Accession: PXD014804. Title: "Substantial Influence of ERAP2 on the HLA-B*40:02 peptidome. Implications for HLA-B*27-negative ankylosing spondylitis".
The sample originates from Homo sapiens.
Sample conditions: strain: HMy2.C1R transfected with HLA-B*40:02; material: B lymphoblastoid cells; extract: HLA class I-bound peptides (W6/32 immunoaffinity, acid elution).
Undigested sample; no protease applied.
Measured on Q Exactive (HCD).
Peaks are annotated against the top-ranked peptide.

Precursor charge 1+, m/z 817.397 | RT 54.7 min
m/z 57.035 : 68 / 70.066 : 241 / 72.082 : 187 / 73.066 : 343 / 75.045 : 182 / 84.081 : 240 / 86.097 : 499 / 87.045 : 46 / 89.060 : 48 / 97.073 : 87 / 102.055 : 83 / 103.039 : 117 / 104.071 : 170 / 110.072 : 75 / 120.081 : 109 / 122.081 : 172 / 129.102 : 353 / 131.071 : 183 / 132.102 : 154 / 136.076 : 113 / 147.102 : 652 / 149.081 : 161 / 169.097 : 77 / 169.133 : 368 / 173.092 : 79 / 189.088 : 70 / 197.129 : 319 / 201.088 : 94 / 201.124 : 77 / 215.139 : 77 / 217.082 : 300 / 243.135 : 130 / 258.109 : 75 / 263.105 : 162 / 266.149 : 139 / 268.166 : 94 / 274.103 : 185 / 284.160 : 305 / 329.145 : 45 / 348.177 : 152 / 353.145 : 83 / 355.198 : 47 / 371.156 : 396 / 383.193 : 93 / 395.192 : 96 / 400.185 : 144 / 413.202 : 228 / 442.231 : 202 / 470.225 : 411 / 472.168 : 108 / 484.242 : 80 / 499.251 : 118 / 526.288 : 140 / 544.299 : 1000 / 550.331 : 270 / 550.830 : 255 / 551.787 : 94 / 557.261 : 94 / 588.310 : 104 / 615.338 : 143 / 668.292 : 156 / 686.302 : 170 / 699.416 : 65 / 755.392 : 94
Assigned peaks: 132.10 y1, 348.18 y3, 544.30 y5, 615.34 y6, 274.10 b3, 371.16 b4, 470.23 b5, 557.26 b6, 686.30 b7, 243.14 y2-18, 526.29 y5-18, 353.15 b4-18, 668.29 b7-18, 442.23 a5, 266.15 int PVS-18, 268.17 int APV, 284.16 int PVS, 355.20 int APVS, 383.19 int DAPV, 413.20 int PVSE, 70.07 immonium P, 72.08 immonium V, 86.10 immonium L/I, 102.06 immonium E
Proposed sequence: SDAPVSEL 99%
Modified residues: none
Formula: C34H56N8O15
Calculated monoisotopic mass: 816.3865 Da
Matched intensity: 46%
Bonds covered: 6 of 7
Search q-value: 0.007
Source protein: E3 ubiquitin-protein ligase MARCHF6 (MARCHF6, O60337)
Precursor neutral mass: 816.390 Da
Stretches of unproven order: S1-D2